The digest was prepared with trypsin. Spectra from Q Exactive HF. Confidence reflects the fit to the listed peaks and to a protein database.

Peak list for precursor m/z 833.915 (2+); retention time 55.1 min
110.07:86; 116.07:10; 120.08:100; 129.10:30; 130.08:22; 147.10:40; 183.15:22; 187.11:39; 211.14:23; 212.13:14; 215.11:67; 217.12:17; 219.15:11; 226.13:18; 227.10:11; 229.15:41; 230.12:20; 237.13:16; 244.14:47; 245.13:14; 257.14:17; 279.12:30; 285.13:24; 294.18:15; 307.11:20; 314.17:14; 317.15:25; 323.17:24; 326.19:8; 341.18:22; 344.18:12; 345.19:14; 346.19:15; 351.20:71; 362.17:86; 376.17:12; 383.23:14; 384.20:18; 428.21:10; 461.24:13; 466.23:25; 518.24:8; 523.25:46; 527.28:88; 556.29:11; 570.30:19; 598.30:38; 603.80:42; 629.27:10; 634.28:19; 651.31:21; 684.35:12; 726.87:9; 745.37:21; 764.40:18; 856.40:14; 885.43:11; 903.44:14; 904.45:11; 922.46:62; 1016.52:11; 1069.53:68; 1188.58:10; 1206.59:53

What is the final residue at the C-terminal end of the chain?
Lysine, i.e. K.

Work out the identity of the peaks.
[(294.18, "y2"), (351.20, "y3"), (466.23, "y4"), (523.25, "y5"), (651.31, "y6"), (764.40, "y7"), (922.46, "y9"), (1069.53, "y10"), (1206.59, "y11"), (603.80, "y11(2+)"), (726.87, "y13(2+)"), (362.17, "b3"), (461.24, "b4"), (598.30, "b5"), (745.37, "b6"), (903.44, "b8"), (1016.52, "b9"), (634.28, "y6-NH3"), (904.45, "y9-H2O"), (1188.58, "y11-H2O"), (885.43, "b8-H2O"), (187.11, "a2"), (570.30, "a5"), (237.13, "int(VH)"), (257.14, "int(HF-CO)"), (285.13, "int(HF)"), (384.20, "int(FVH)"), (110.07, "imm H"), (120.08, "imm F")]

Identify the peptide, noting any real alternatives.
- DVFVHFSAIQGDGFK, probability 99%

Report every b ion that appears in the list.
b3, b4, b5, b6, b8 and b9.

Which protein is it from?
Cold-shock protein (JG559_03310, A0A974S683, Enterococcus faecalis), residues 26 to 40 (not unique: other genes encoding it, 9).